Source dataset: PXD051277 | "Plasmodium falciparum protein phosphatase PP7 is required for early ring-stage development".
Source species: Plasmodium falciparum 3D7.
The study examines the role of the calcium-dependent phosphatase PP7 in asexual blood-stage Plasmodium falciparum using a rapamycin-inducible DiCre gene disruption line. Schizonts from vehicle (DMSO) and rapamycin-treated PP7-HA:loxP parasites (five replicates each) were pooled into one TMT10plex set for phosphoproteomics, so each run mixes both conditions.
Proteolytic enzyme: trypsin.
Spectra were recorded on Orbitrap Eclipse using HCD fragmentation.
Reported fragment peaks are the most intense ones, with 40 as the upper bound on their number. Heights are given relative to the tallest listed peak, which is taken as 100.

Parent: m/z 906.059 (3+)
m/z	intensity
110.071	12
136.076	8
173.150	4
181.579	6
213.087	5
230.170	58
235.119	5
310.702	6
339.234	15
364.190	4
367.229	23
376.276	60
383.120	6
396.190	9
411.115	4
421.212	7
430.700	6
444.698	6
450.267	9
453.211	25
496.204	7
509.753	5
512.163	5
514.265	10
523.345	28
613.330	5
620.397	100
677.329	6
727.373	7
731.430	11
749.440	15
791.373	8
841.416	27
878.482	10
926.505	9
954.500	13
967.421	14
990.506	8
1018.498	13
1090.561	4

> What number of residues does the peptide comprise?
Number of residues: 17.

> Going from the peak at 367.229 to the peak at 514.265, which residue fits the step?
It works out to 147.036, which fits methionine (M) with oxidation (residue mass 147.035).

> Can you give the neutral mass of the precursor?
2715.155 Da. Working: subtract the proton mass 1.00728 from the m/z, then multiply by 3.

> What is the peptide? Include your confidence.
[TMT6plex]-HM[Oxidation]YNNILS[Phospho]DDT[Phospho]EEEPFK[TMT6plex]
Conf.: 0.99

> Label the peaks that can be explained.
376.28	y1
523.35	y2
620.40	y3
310.70	y3^2
749.44	y4
878.48	y5
367.23	b1
514.27	b2
677.33	b3
791.37	b4
396.19	b4^2
453.21	b5^2
1018.50	b6
509.75	b6^2
731.43	y4-H2O
990.51	y6-NH3
1090.56	y7-H3PO4
450.27	b2-CH4SO
613.33	b3-CH4SO
727.37	b4-CH4SO
841.42	b5-CH4SO
444.70	b5-NH3^2
954.50	b6-CH4SO
339.23	a1
110.07	imm H
136.08	imm Y
230.17	intact tag

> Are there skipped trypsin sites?
Count: 0.